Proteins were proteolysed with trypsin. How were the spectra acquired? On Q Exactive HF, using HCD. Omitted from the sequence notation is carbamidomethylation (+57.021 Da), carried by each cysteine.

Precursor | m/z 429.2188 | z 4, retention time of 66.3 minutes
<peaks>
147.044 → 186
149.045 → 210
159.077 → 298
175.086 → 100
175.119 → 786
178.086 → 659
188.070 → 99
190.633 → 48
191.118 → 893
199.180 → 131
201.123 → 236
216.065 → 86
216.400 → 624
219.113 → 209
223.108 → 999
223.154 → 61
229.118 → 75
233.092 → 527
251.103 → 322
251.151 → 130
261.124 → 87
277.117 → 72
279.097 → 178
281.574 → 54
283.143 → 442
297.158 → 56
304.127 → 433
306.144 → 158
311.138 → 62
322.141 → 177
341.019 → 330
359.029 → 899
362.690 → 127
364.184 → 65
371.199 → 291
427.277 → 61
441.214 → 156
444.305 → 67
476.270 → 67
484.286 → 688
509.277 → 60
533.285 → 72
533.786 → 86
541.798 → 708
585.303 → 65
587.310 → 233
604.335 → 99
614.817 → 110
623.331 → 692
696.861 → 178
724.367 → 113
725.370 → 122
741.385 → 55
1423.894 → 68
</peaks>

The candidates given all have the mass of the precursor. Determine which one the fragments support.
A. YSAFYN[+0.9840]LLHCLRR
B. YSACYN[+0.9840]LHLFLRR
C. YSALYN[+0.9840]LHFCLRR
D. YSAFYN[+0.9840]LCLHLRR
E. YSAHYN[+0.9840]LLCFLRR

Answer: A, YSAFYN[+0.9840]LLHCLRR. A count of matched b and y ions gives 11 for A, 5 for B, 6 for C, 8 for D and 5 for E.

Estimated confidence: near certain
Assignments:
- a2, 223.108
- internal AF-CO, 191.118
- y1, 175.119
- y8 2+, 541.798
- y9 2+, 623.331
- y7 2+, 484.286
- b2-H2O, 233.092
- internal FY-CO, 283.143
- b3-H2O, 304.127
- b2, 251.103
- internal SA, 159.077
- y5 2+, 371.199
- internal N[+0.9840]L-CO, 201.123
- y4-NH3, 587.310
- internal AF, 219.113
- internal YN[+0.9840], 279.097
- y10 2+, 696.861
- b3, 322.141
- internal SAF, 306.144
- internal LH, 251.151
- y5-NH3 2+, 362.690
- y5-NH3, 724.367
- y9-NH3 2+, 614.817
- y4, 604.335
- y8-NH3 2+ 13C, 533.786
- internal N[+0.9840]L, 229.118
- y8-NH3 2+, 533.285
- y3, 444.305
- internal FY, 311.138
- y3-NH3, 427.277
- internal LH-CO, 223.154
- y5, 741.385